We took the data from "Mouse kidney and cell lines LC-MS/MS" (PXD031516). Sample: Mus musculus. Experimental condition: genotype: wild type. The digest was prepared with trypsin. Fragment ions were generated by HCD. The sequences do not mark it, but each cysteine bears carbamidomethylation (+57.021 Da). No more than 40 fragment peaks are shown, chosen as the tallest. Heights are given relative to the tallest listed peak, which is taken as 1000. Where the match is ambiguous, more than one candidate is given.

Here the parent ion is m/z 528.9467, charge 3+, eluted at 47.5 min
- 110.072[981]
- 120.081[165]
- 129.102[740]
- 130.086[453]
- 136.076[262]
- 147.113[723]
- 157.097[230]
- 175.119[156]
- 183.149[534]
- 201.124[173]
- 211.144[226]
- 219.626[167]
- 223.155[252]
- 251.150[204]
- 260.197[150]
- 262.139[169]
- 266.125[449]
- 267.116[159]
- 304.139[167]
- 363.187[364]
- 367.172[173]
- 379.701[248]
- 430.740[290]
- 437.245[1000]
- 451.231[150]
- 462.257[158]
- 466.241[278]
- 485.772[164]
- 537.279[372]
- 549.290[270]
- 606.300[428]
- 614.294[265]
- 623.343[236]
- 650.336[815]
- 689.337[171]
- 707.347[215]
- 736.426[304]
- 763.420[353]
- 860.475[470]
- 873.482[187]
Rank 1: HQTVASTPLTSVTDK
Posterior probability: 99%
Theoretical neutral mass: 1583.8155 Da
Share of listed intensity explained: 65%
Bonds covered: 12 of 14
From protein: Anillin (Anln, Q8K298)
Protein positions: 472-486
Taxon: Mus musculus
Peak identities: immonium H = 110.072, y6 = 650.336, y1-H2O = 129.102, y1 = 147.113, int(PL-CO) = 183.149, y8 = 860.475, y1-NH3 = 130.086, b2 = 266.125, b6-H2O = 606.300, b5 = 537.279, y3 = 363.187, y7 = 763.420, y8²⁺ = 430.740, b4 = 466.241, y5 = 549.290, int(PL) = 211.144, b7-H2O = 707.347, b3 = 367.172, int(TV) = 201.124, y2 = 262.139, y4 = 462.257